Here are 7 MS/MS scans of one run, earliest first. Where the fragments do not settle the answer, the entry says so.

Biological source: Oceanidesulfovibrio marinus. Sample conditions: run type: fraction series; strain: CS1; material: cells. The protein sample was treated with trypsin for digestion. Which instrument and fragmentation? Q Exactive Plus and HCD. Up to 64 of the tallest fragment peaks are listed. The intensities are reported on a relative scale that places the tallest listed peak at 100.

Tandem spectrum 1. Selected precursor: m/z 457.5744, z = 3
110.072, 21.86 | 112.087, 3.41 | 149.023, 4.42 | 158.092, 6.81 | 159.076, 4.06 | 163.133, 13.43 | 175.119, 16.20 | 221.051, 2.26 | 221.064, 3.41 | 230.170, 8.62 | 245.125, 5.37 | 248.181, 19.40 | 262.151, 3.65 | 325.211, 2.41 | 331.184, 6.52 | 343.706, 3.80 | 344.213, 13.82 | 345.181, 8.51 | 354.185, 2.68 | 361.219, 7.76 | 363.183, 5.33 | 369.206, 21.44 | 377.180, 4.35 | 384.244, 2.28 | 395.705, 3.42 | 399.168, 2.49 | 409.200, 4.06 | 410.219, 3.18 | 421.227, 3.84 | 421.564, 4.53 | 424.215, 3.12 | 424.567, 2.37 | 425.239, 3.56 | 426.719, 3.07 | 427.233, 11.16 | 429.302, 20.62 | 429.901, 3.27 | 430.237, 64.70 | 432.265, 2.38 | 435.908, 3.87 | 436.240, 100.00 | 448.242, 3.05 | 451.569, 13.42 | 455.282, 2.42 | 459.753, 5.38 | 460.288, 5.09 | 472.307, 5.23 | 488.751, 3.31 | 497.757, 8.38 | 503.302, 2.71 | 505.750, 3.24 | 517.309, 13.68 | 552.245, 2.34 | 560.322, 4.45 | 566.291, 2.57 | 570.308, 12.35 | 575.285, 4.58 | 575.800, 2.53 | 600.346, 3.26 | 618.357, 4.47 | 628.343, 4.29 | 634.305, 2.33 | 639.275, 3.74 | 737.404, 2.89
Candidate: (tmt)-M(ox)AADHT(-h2o)GVVSR, outside chance, 25%; or (tmt)-M(ox)AAD(-h2o)HTGVVSR, outside chance, 5%
The doubt is over which residue is modified.
Ion assignments for the leading candidate:
110.072, 21.86 imm H | 112.087, 3.41 imm R-NH3 | 149.023, 4.42 n/a | 158.092, 6.81 y1-NH3 | 159.076, 4.06 n/a | 163.133, 13.43 n/a | 175.119, 16.20 y1 | 221.051, 2.26 n/a | 221.064, 3.41 n/a | 230.170, 8.62 whole tag | 245.125, 5.37 y2-NH3 | 248.181, 19.40 n/a | 262.151, 3.65 y2 | 325.211, 2.41 n/a | 331.184, 6.52 n/a | 343.706, 3.80 n/a | 344.213, 13.82 n/a | 345.181, 8.51 n/a | 354.185, 2.68 n/a | 361.219, 7.76 y3 | 363.183, 5.33 n/a | 369.206, 21.44 y7^2+ | 377.180, 4.35 b5-H2O^2+ | 384.244, 2.28 b2-CH4SO | 395.705, 3.42 n/a | 399.168, 2.49 n/a | 409.200, 4.06 n/a | 410.219, 3.18 n/a | 421.227, 3.84 n/a | 421.564, 4.53 n/a | 424.215, 3.12 n/a | 424.567, 2.37 n/a | 425.239, 3.56 n/a | 426.719, 3.07 y8^2+ | 427.233, 11.16 n/a | 429.302, 20.62 n/a | 429.901, 3.27 n/a | 430.237, 64.70 b2-H2O | 432.265, 2.38 n/a | 435.908, 3.87 n/a | 436.240, 100.00 precursor-CH4SO^3+ | 448.242, 3.05 b2 | 451.569, 13.42 precursor-H2O^3+ | 455.282, 2.42 b3-CH4SO | 459.753, 5.38 n/a | 460.288, 5.09 y4 | 472.307, 5.23 n/a | 488.751, 3.31 y10-H2O^2+ | 497.757, 8.38 y10^2+ | 503.302, 2.71 n/a | 505.750, 3.24 b8^2+ | 517.309, 13.68 y5 | 552.245, 2.34 n/a | 560.322, 4.45 n/a | 566.291, 2.57 n/a | 570.308, 12.35 b4-CH4SO | 575.285, 4.58 n/a | 575.800, 2.53 n/a | 600.346, 3.26 y6 | 618.357, 4.47 n/a | 628.343, 4.29 n/a | 634.305, 2.33 b4 | 639.275, 3.74 n/a | 737.404, 2.89 y7

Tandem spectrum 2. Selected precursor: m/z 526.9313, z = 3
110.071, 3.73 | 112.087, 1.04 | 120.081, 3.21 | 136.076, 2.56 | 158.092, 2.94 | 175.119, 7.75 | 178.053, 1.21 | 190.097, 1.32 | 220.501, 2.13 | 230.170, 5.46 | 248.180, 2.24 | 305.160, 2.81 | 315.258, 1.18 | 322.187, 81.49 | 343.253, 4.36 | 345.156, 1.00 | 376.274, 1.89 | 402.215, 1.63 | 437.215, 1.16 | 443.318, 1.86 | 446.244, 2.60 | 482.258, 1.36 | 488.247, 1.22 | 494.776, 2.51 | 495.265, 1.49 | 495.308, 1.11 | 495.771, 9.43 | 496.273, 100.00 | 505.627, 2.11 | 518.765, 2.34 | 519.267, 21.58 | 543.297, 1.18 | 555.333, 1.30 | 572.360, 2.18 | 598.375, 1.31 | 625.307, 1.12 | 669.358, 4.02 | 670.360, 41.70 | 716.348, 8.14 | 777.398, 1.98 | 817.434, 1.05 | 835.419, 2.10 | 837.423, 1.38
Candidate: (tmt)-TDPYALHTEM(ox)R, favoured, 65%
Ion assignments:
110.071, 3.73 imm H | 112.087, 1.04 imm R-NH3 | 120.081, 3.21 n/a | 136.076, 2.56 imm Y | 158.092, 2.94 y1-NH3 | 175.119, 7.75 y1 | 178.053, 1.21 n/a | 190.097, 1.32 n/a | 220.501, 2.13 n/a | 230.170, 5.46 whole tag | 248.180, 2.24 n/a | 305.160, 2.81 n/a | 315.258, 1.18 n/a | 322.187, 81.49 n/a | 343.253, 4.36 n/a | 345.156, 1.00 y5^2+ | 376.274, 1.89 n/a | 402.215, 1.63 n/a | 437.215, 1.16 y7^2+ | 443.318, 1.86 n/a | 446.244, 2.60 b2 | 482.258, 1.36 n/a | 488.247, 1.22 y4-CH4SO | 494.776, 2.51 n/a | 495.265, 1.49 n/a | 495.308, 1.11 n/a | 495.771, 9.43 n/a | 496.273, 100.00 n/a | 505.627, 2.11 n/a | 518.765, 2.34 n/a | 519.267, 21.58 n/a | 543.297, 1.18 b3 | 555.333, 1.30 n/a | 572.360, 2.18 n/a | 598.375, 1.31 n/a | 625.307, 1.12 y5-CH4SO | 669.358, 4.02 n/a | 670.360, 41.70 n/a | 716.348, 8.14 n/a | 777.398, 1.98 b5 | 817.434, 1.05 n/a | 835.419, 2.10 n/a | 837.423, 1.38 n/a

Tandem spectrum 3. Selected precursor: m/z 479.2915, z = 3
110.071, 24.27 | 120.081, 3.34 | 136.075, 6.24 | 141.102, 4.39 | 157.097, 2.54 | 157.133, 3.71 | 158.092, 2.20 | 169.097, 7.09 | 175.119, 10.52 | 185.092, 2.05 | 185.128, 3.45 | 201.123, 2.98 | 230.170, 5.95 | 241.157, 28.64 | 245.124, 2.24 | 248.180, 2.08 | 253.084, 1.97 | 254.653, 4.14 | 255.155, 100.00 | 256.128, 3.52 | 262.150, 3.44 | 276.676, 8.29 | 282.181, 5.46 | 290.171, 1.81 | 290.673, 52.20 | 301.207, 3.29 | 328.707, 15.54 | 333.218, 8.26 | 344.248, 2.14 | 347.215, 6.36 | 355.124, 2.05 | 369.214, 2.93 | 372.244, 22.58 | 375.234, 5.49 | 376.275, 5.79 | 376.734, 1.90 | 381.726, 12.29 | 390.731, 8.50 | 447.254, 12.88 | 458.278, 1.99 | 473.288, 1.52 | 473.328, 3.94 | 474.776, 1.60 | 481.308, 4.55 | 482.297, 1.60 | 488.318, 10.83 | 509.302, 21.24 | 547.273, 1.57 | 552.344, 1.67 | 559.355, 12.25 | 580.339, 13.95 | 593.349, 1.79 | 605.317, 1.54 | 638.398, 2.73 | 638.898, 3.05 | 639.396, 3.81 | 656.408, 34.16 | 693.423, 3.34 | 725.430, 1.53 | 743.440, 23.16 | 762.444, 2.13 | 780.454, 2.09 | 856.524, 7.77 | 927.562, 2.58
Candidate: (tmt)-AAHALSPALISR, secure, 99%
Elemental formula: C61[13C]4H111N18[15N]O17
Bonds covered: 11 of 11
Protein: Transcription termination/antitermination protein NusA (nusA, A0A6P1ZGN3)
Ion assignments:
110.071, 24.27 imm H | 120.081, 3.34 n/a | 136.075, 6.24 n/a | 141.102, 4.39 internal PA-CO | 157.097, 2.54 internal SP-CO | 157.133, 3.71 internal AL-CO | 158.092, 2.20 y1-NH3 | 169.097, 7.09 internal PA | 175.119, 10.52 y1 | 185.092, 2.05 internal SP | 185.128, 3.45 internal AL | 201.123, 2.98 internal LS | 230.170, 5.95 whole tag | 241.157, 28.64 n/a | 245.124, 2.24 y2-NH3 | 248.180, 2.08 n/a | 253.084, 1.97 n/a | 254.653, 4.14 n/a | 255.155, 100.00 b3^2+ | 256.128, 3.52 internal SPA | 262.150, 3.44 y2 | 276.676, 8.29 n/a | 282.181, 5.46 internal PAL | 290.171, 1.81 n/a | 290.673, 52.20 b4^2+ | 301.207, 3.29 b1 | 328.707, 15.54 y6^2+ | 333.218, 8.26 n/a | 344.248, 2.14 a2 | 347.215, 6.36 b5^2+ | 355.124, 2.05 n/a | 369.214, 2.93 internal ALSP | 372.244, 22.58 b2 | 375.234, 5.49 y3 | 376.275, 5.79 n/a | 376.734, 1.90 n/a | 381.726, 12.29 b6-H2O^2+ | 390.731, 8.50 b6^2+ | 447.254, 12.88 n/a | 458.278, 1.99 n/a | 473.288, 1.52 precursor-H2O^3+ | 473.328, 3.94 n/a | 474.776, 1.60 b8^2+ | 481.308, 4.55 a3 | 482.297, 1.60 internal PALIS | 488.318, 10.83 y4 | 509.302, 21.24 b3 | 547.273, 1.57 n/a | 552.344, 1.67 a4 | 559.355, 12.25 y5 | 580.339, 13.95 b4 | 593.349, 1.79 n/a | 605.317, 1.54 n/a | 638.398, 2.73 y6-H2O | 638.898, 3.05 n/a | 639.396, 3.81 n/a | 656.408, 34.16 y6 | 693.423, 3.34 b5 | 725.430, 1.53 y7-H2O | 743.440, 23.16 y7 | 762.444, 2.13 b6-H2O | 780.454, 2.09 b6 | 856.524, 7.77 y8 | 927.562, 2.58 y9

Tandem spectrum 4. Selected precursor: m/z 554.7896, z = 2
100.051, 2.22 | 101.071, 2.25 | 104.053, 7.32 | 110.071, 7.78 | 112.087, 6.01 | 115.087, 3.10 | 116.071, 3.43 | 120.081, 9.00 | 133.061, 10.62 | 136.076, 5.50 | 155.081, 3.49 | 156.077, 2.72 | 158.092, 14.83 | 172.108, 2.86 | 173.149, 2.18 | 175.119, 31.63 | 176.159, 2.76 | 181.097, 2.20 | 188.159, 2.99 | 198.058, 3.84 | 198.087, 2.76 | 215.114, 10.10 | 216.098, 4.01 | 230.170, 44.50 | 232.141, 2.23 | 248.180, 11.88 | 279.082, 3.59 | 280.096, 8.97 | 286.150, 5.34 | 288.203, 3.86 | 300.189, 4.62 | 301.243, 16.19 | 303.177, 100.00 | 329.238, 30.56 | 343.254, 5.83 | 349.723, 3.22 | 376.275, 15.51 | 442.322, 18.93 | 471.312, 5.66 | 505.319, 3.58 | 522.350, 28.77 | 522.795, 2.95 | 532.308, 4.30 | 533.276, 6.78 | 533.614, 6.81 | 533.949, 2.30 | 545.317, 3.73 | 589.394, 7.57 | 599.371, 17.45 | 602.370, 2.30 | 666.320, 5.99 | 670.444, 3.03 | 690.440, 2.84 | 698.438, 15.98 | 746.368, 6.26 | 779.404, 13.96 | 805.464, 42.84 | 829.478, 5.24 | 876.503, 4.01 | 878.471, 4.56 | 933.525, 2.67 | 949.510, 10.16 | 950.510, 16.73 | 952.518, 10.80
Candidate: (tmt)-LQQVMM(ox)N, probable, 85%
Elemental formula: C43[13C]4H82N11[15N]O14S2
Bonds covered: 6 of 6
Protein: Electron transfer flavoprotein subunit beta (DQK91_00990, A0A6P1ZL71)
Ion assignments:
100.051, 2.22 n/a | 101.071, 2.25 imm Q | 104.053, 7.32 imm M | 110.071, 7.78 n/a | 112.087, 6.01 n/a | 115.087, 3.10 n/a | 116.071, 3.43 n/a | 120.081, 9.00 n/a | 133.061, 10.62 y1 | 136.076, 5.50 n/a | 155.081, 3.49 n/a | 156.077, 2.72 n/a | 158.092, 14.83 n/a | 172.108, 2.86 n/a | 173.149, 2.18 n/a | 175.119, 31.63 n/a | 176.159, 2.76 n/a | 181.097, 2.20 n/a | 188.159, 2.99 n/a | 198.058, 3.84 n/a | 198.087, 2.76 n/a | 215.114, 10.10 n/a | 216.098, 4.01 y2-CH4SO | 230.170, 44.50 whole tag | 232.141, 2.23 n/a | 248.180, 11.88 n/a | 279.082, 3.59 n/a | 280.096, 8.97 y2 | 286.150, 5.34 n/a | 288.203, 3.86 n/a | 300.189, 4.62 n/a | 301.243, 16.19 n/a | 303.177, 100.00 n/a | 329.238, 30.56 n/a | 343.254, 5.83 b1 | 349.723, 3.22 n/a | 376.275, 15.51 n/a | 442.322, 18.93 n/a | 471.312, 5.66 b2 | 505.319, 3.58 n/a | 522.350, 28.77 n/a | 522.795, 2.95 n/a | 532.308, 4.30 n/a | 533.276, 6.78 n/a | 533.614, 6.81 n/a | 533.949, 2.30 n/a | 545.317, 3.73 n/a | 589.394, 7.57 n/a | 599.371, 17.45 b3 | 602.370, 2.30 n/a | 666.320, 5.99 n/a | 670.444, 3.03 a4 | 690.440, 2.84 n/a | 698.438, 15.98 b4 | 746.368, 6.26 n/a | 779.404, 13.96 n/a | 805.464, 42.84 n/a | 829.478, 5.24 b5 | 876.503, 4.01 n/a | 878.471, 4.56 n/a | 933.525, 2.67 n/a | 949.510, 10.16 n/a | 950.510, 16.73 n/a | 952.518, 10.80 n/a

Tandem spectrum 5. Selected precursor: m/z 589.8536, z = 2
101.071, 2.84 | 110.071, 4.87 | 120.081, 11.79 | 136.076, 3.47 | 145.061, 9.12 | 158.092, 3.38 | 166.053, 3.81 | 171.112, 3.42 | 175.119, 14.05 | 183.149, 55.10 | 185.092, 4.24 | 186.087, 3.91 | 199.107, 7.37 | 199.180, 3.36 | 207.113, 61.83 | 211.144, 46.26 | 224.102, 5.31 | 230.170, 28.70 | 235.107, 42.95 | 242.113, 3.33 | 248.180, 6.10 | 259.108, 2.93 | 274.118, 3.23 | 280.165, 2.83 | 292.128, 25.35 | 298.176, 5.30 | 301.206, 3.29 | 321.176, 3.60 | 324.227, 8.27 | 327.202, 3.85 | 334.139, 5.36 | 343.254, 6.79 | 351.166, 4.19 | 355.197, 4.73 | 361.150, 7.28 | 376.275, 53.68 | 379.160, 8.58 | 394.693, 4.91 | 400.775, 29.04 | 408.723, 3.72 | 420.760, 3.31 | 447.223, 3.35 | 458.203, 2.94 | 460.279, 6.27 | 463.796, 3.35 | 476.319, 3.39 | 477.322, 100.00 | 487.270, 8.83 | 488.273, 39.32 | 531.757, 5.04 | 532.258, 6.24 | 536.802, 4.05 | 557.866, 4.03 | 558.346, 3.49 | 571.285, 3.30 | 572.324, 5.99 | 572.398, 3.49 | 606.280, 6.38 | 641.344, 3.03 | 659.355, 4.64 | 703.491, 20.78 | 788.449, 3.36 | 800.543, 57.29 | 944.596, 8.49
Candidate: SFGSPIITK(tmt), secure, 99%
Elemental formula: C52[13C]4H92N11[15N]O15
Bonds covered: 6 of 8
Protein: Chaperonin GroEL (groL, A0A6P1ZMB9)
Ion assignments:
101.071, 2.84 n/a | 110.071, 4.87 n/a | 120.081, 11.79 imm F | 136.076, 3.47 n/a | 145.061, 9.12 internal GS | 158.092, 3.38 n/a | 166.053, 3.81 n/a | 171.112, 3.42 n/a | 175.119, 14.05 n/a | 183.149, 55.10 internal PI-CO | 185.092, 4.24 internal SP | 186.087, 3.91 n/a | 199.107, 7.37 n/a | 199.180, 3.36 n/a | 207.113, 61.83 a2 | 211.144, 46.26 internal PI | 224.102, 5.31 internal GSP-H2O | 230.170, 28.70 whole tag | 235.107, 42.95 b2 | 242.113, 3.33 internal GSP | 248.180, 6.10 n/a | 259.108, 2.93 n/a | 274.118, 3.23 b3-H2O | 280.165, 2.83 internal SPI-H2O | 292.128, 25.35 b3 | 298.176, 5.30 internal SPI | 301.206, 3.29 n/a | 321.176, 3.60 n/a | 324.227, 8.27 internal PII | 327.202, 3.85 n/a | 334.139, 5.36 n/a | 343.254, 6.79 n/a | 351.166, 4.19 a4 | 355.197, 4.73 internal GSPI | 361.150, 7.28 b4-H2O | 376.275, 53.68 y1 | 379.160, 8.58 b4 | 394.693, 4.91 n/a | 400.775, 29.04 y5^2+ | 408.723, 3.72 n/a | 420.760, 3.31 n/a | 447.223, 3.35 n/a | 458.203, 2.94 b5-H2O | 460.279, 6.27 n/a | 463.796, 3.35 y7-H2O^2+ | 476.319, 3.39 n/a | 477.322, 100.00 y2 | 487.270, 8.83 n/a | 488.273, 39.32 n/a | 531.757, 5.04 n/a | 532.258, 6.24 n/a | 536.802, 4.05 n/a | 557.866, 4.03 n/a | 558.346, 3.49 n/a | 571.285, 3.30 b6-H2O | 572.324, 5.99 n/a | 572.398, 3.49 y3-H2O | 606.280, 6.38 n/a | 641.344, 3.03 n/a | 659.355, 4.64 n/a | 703.491, 20.78 y4 | 788.449, 3.36 n/a | 800.543, 57.29 y5 | 944.596, 8.49 y7

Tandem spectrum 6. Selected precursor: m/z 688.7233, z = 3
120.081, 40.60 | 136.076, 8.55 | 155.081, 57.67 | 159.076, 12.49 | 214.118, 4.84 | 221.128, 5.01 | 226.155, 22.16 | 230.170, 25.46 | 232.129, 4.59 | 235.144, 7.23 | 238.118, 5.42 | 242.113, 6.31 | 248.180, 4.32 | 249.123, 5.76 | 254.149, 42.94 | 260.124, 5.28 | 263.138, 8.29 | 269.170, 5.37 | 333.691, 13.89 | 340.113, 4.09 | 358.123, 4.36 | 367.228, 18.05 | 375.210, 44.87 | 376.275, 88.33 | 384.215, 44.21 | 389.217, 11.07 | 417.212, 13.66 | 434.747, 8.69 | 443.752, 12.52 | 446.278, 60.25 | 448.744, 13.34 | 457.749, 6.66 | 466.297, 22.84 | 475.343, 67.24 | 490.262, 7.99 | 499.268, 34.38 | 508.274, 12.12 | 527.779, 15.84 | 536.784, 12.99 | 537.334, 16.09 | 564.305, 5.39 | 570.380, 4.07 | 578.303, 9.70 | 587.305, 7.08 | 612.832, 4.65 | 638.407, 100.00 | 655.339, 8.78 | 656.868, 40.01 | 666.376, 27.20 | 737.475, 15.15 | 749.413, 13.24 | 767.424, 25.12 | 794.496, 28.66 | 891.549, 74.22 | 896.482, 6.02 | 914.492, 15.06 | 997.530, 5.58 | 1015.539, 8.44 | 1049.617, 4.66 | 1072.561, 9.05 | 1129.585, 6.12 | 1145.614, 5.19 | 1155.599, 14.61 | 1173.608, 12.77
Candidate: (tmt)-HVAETFTGTPGVYVK(tmt), secure, 99%
Elemental formula: C90[13C]8H152N20[15N]2O26
Bonds covered: 14 of 14
Protein: ATP synthase subunit beta (atpD, A0A6P1ZNR4)
Ion assignments:
120.081, 40.60 imm F | 136.076, 8.55 imm Y | 155.081, 57.67 internal PG | 159.076, 12.49 internal TG | 214.118, 4.84 n/a | 221.128, 5.01 internal TF-CO | 226.155, 22.16 n/a | 230.170, 25.46 whole tag | 232.129, 4.59 n/a | 235.144, 7.23 internal VY-CO | 238.118, 5.42 n/a | 242.113, 6.31 internal TGT-H2O | 248.180, 4.32 n/a | 249.123, 5.76 internal TF | 254.149, 42.94 internal PGV | 260.124, 5.28 internal TGT | 263.138, 8.29 internal VY | 269.170, 5.37 b3^2+ | 333.691, 13.89 b4^2+ | 340.113, 4.09 n/a | 358.123, 4.36 n/a | 367.228, 18.05 b1 | 375.210, 44.87 b5-H2O^2+ | 376.275, 88.33 y1 | 384.215, 44.21 b5^2+ | 389.217, 11.07 n/a | 417.212, 13.66 internal PGVY | 434.747, 8.69 n/a | 443.752, 12.52 n/a | 446.278, 60.25 y6^2+ | 448.744, 13.34 b6-H2O^2+ | 457.749, 6.66 b6^2+ | 466.297, 22.84 b2 | 475.343, 67.24 y2 | 490.262, 7.99 n/a | 499.268, 34.38 b7-H2O^2+ | 508.274, 12.12 b7^2+ | 527.779, 15.84 b8-H2O^2+ | 536.784, 12.99 b8^2+ | 537.334, 16.09 b3 | 564.305, 5.39 n/a | 570.380, 4.07 n/a | 578.303, 9.70 b9-H2O^2+ | 587.305, 7.08 b9^2+ | 612.832, 4.65 n/a | 638.407, 100.00 y3 | 655.339, 8.78 b11-H2O^2+ | 656.868, 40.01 n/a | 666.376, 27.20 b4 | 737.475, 15.15 y4 | 749.413, 13.24 b5-H2O | 767.424, 25.12 b5 | 794.496, 28.66 y5 | 891.549, 74.22 y6 | 896.482, 6.02 b6-H2O | 914.492, 15.06 b6 | 997.530, 5.58 b7-H2O | 1015.539, 8.44 b7 | 1049.617, 4.66 y8 | 1072.561, 9.05 b8 | 1129.585, 6.12 n/a | 1145.614, 5.19 a9 | 1155.599, 14.61 b9-H2O | 1173.608, 12.77 b9

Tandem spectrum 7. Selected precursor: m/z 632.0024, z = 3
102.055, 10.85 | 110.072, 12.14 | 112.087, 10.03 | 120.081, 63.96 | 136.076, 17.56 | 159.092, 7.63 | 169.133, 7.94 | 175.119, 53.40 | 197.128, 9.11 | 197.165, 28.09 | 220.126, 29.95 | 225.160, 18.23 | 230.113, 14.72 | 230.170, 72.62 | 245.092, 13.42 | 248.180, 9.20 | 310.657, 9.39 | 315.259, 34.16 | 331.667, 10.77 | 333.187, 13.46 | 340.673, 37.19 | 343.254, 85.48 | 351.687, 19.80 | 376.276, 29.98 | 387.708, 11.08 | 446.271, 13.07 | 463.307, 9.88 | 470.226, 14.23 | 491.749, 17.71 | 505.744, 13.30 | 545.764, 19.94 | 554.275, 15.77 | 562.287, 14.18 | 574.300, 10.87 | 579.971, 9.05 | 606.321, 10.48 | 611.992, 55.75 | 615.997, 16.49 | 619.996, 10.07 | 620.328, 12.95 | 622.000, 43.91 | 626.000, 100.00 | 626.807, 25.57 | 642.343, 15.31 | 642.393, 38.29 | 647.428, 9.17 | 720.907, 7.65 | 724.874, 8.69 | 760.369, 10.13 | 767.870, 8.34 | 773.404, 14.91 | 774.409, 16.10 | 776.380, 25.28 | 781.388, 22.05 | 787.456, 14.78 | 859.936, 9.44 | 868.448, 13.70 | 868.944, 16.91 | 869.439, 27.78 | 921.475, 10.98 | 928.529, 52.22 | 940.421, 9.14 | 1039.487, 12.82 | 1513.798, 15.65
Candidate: (tmt)-LPFAENALEPVISAR plus a calcium ion in place of two protons (+37.947 Da), site not determined, uncertain, 40%
Ion assignments:
102.055, 10.85 imm E | 110.072, 12.14 n/a | 112.087, 10.03 imm R-NH3 | 120.081, 63.96 imm F | 136.076, 17.56 n/a | 159.092, 7.63 n/a | 169.133, 7.94 n/a | 175.119, 53.40 y1 | 197.128, 9.11 n/a | 197.165, 28.09 n/a | 220.126, 29.95 n/a | 225.160, 18.23 n/a | 230.113, 14.72 n/a | 230.170, 72.62 whole tag | 245.092, 13.42 n/a | 248.180, 9.20 n/a | 310.657, 9.39 n/a | 315.259, 34.16 a1 | 331.667, 10.77 n/a | 333.187, 13.46 y3 | 340.673, 37.19 n/a | 343.254, 85.48 b1 | 351.687, 19.80 n/a | 376.276, 29.98 n/a | 387.708, 11.08 n/a | 446.271, 13.07 y4 | 463.307, 9.88 n/a | 470.226, 14.23 n/a | 491.749, 17.71 n/a | 505.744, 13.30 n/a | 545.764, 19.94 y10-NH3^2+ | 554.275, 15.77 y10^2+ | 562.287, 14.18 n/a | 574.300, 10.87 n/a | 579.971, 9.05 n/a | 606.321, 10.48 n/a | 611.992, 55.75 n/a | 615.997, 16.49 n/a | 619.996, 10.07 n/a | 620.328, 12.95 n/a | 622.000, 43.91 n/a | 626.000, 100.00 precursor-H2O^3+ | 626.807, 25.57 n/a | 642.343, 15.31 n/a | 642.393, 38.29 y6 | 647.428, 9.17 n/a | 720.907, 7.65 n/a | 724.874, 8.69 n/a | 760.369, 10.13 n/a | 767.870, 8.34 y14-NH3^2+ | 773.404, 14.91 n/a | 774.409, 16.10 n/a | 776.380, 25.28 y14^2+ | 781.388, 22.05 n/a | 787.456, 14.78 b5 | 859.936, 9.44 n/a | 868.448, 13.70 n/a | 868.944, 16.91 n/a | 869.439, 27.78 n/a | 921.475, 10.98 n/a | 928.529, 52.22 n/a | 940.421, 9.14 n/a | 1039.487, 12.82 n/a | 1513.798, 15.65 n/a